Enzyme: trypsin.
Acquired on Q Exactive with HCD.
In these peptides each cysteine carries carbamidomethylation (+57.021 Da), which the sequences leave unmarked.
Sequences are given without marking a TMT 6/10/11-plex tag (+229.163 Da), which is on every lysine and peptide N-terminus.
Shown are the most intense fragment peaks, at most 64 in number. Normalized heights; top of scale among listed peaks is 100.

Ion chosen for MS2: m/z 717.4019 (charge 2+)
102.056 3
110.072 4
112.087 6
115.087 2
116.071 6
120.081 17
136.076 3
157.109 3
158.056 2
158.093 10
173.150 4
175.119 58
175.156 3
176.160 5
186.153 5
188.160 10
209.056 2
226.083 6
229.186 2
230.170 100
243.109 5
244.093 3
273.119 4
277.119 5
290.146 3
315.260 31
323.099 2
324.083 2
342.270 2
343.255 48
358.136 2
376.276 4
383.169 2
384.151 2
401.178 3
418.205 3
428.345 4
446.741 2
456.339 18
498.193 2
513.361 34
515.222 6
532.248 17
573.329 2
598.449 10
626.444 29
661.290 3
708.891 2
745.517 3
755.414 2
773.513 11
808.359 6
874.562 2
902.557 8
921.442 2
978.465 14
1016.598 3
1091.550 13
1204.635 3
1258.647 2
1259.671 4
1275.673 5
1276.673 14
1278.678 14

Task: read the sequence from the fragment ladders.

The uncharged mass of the precursor at m/z 717.4019 (2+) is 1432.789 Da.

With water plus a proton (19.018) as the starting point, the y ladder from the C-terminus reads:
y1 175.119: +156.101 = R
y2 290.146: +115.027 = D
y3 418.205: +128.059 = Q
y4 532.248: +114.043 = N
y5 661.290: +129.042 = E
y6 808.359: +147.069 = F
y7 921.442: +113.083 = L/I
y8 978.465: +57.023 = G
y9 1091.550: +113.085 = L/I
Delta (MH+ - last y): 342.25 = L/I with the terminal +229.16

With a proton (1.007) as the starting point, the b ladder from the N-terminus reads:
b1 343.255: +342.248 = L/I with the terminal +229.16
b2 456.339: +113.084 = L/I
b3 513.361: +57.022 = G
b4 626.444: +113.083 = L/I
b5 773.513: +147.069 = F
b6 902.557: +129.044 = E
b7 1016.598: +114.041 = N
Delta mass, final b ion to full peptide (MH+ minus water): 399.19 = an open gap

Match = LLGIFENQDR, mass (calc.) = 1432.788 Da. The masses do not tell L from I, so that choice is not read from the ladders.

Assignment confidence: 99%
Fragment ions: 102.056 [imm E], 112.087 [imm R-NH3], 120.081 [imm F], 157.109 [y1-H2O], 158.093 [y1-NH3], 175.119 [y1], 226.083 [internal EN-H2O], 230.170 [cleaved tag], 243.109 [internal NQ], 244.093 [internal EN], 273.119 [y2-NH3], 277.119 [internal FE], 290.146 [y2], 315.260 [a1], 343.255 [b1], 358.136 [internal NQD], 401.178 [y3-NH3], 418.205 [y3], 428.345 [a2], 456.339 [b2], 513.361 [b3], 515.222 [y4-NH3], 532.248 [y4], 598.449 [a4], 626.444 [b4], 661.290 [y5], 708.891 [prec-NH3 2+], 745.517 [a5], 773.513 [b5], 808.359 [y6], 874.562 [a6], 902.557 [b6], 921.442 [y7], 978.465 [y8], 1016.598 [b7], 1091.550 [y9]